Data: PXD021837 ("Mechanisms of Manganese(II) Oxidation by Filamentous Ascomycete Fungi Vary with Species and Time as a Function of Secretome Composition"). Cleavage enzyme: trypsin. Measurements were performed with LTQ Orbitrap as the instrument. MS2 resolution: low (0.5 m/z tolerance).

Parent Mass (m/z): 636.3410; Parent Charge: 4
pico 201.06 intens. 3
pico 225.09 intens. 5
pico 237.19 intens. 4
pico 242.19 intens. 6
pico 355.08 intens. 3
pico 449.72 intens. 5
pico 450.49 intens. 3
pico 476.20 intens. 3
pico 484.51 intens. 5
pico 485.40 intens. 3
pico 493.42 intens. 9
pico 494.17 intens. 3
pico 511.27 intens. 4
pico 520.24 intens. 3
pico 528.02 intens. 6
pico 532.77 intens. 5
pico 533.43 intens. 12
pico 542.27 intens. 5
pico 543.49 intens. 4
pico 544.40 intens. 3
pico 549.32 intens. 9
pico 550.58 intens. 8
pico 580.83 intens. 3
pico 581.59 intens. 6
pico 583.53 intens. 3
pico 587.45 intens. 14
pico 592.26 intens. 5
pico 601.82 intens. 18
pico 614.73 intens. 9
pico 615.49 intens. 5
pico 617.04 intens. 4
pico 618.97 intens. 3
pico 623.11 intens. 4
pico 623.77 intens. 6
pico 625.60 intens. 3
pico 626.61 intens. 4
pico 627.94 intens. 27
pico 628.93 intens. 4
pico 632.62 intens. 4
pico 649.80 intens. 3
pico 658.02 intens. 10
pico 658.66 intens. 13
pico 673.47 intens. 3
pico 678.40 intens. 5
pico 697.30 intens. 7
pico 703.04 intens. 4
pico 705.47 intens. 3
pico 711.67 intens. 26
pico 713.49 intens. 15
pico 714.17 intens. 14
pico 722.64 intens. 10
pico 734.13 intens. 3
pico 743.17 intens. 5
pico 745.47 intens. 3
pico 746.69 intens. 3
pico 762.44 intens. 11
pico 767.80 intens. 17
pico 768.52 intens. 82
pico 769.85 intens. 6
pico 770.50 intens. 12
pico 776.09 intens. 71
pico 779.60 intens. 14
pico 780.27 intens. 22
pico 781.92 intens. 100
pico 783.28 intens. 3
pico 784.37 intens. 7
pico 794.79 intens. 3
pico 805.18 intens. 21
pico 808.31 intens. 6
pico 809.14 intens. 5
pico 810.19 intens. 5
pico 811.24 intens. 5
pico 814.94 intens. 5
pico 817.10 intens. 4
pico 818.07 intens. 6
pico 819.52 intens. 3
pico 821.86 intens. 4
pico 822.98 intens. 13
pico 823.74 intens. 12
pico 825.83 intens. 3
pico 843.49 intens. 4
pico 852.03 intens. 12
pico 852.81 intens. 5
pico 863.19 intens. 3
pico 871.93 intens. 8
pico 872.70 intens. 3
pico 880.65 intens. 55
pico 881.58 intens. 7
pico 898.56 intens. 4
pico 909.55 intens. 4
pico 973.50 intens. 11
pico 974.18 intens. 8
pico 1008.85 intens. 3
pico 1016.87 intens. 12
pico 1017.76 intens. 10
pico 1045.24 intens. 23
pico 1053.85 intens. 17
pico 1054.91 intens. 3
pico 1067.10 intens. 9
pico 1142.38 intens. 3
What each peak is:
b2 201.06
b9 2+ 493.42
y14 3+ 549.32
b11 2+ or y5 614.73
y11 2+ 658.02
y12-H2O 2+ 713.49
y12 2+ 722.64
y6 745.47
y13-H2O 2+ 770.50
y13 2+ 779.60
b7 784.37
y14 2+ 822.98
b8 898.56
y8 973.50
y18 2+ 1053.85
Candidates:
#1 SIVHPSYNSNT(fo)LNNDIMLIKLK (0.85)
Molecular formula: C112H184N30O35S; Precursor error: +3.5 ppm; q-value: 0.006; Neutral mass: 2541.335 Da; Residues the ladder does not order: S1-I2, V3-H4, P5-Y7, L12-N14, D15-I16, M17-K22